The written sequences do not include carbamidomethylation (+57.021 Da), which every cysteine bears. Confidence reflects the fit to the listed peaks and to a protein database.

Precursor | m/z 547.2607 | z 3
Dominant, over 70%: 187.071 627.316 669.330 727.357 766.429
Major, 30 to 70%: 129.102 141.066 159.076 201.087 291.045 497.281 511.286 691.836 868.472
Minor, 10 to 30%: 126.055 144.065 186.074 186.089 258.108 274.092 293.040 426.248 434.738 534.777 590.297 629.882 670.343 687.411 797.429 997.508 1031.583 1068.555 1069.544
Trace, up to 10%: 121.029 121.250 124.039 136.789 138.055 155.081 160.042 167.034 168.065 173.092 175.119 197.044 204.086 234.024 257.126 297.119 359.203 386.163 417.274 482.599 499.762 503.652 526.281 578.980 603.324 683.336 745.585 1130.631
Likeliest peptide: GEAEGQAEAKGDAPGPR, probability 99%
PTMs: none
Chemical formula: C66H106N22O27
Monoisotopic mass: 1638.7598 Da
Precursor error: +0.3 ppm
Share of listed intensity explained: 58%
Bond coverage: 11 of 16
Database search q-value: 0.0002
Protein match: Cell growth regulator with EF hand domain protein 1 (CGREF1, Q99674)
Organism: Homo sapiens
Neutral mass: 1638.760 Da
Stretches of unproven order: G1-E2, G5-Q6, G11-D12, P14-P16
Matched peaks:
- y1, 175.119
- y4, 426.248
- y5, 497.281
- y7, 669.330
- y8, 797.429
- y9, 868.472
- y9 2+, 434.738
- y10, 997.508
- y11, 1068.555
- y11 2+, 534.777
- y13 2+, 627.316
- y14 2+, 691.836
- y15 2+, 727.357
- b2, 187.071
- b3, 258.108
- y12-NH3 2+, 590.297
- y14-NH3 2+, 683.336
- a2, 159.076
- internal PG, 155.081
- internal EA-CO, 173.092
- internal GQ, 186.089
- internal EA, 201.087
- internal GQA, 257.126

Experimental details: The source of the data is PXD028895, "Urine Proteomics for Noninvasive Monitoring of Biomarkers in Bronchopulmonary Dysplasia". Origin (species): Homo sapiens. Experimental condition: material: urine; time: within 72 hours of birth; extract: MStern Blotting tryptic digest. The protease here was trypsin. MS/MS on Q Exactive, fragmentation by HCD.